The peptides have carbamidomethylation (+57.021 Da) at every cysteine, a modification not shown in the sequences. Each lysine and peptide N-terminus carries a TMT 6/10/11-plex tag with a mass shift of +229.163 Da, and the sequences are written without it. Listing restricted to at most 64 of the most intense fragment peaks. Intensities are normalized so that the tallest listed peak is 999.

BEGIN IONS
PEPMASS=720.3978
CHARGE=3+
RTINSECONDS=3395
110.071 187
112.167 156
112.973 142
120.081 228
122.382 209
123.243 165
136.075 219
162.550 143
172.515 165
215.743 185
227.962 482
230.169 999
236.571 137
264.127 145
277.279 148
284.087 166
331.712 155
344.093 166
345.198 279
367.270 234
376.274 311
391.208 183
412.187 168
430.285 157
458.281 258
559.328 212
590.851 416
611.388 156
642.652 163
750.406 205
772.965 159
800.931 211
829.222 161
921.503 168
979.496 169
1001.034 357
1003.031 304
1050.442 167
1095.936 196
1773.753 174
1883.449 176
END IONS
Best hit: DLTTGFDSSTGDKK
Confidence in the match: almost certain, 99%
Close rivals: none
Modifications: only the fixed ones
Elemental formula: C85[13C]12H158N19[15N]3O32
Precursor error: -0.5 ppm
Matched intensity: 40%
Cleavages seen: 7 of 13
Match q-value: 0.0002
Order not fixed by the main ion series: G5-D7, S8-D12
Annotation: y1 376.274, y2++ 367.270, y7++ 590.851, y10++ 750.406, y11++ 800.931, b1 345.198, b2 458.281, b3 559.328, b7 979.496, a2 430.285, immonium F 120.081, tag ion 230.169

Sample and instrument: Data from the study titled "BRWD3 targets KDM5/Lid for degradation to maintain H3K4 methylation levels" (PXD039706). Sample species: Drosophila melanogaster. Sample details: material: embryos; time: 18-24 h after egg laying; extract: anti-HA immunoprecipitation; mixed conditions: BRWD3-HA IP and Oregon-R control IP, 3 replicates each. Protein digestion was performed with trypsin. Fragmentation by HCD; spectra measured on Orbitrap Fusion.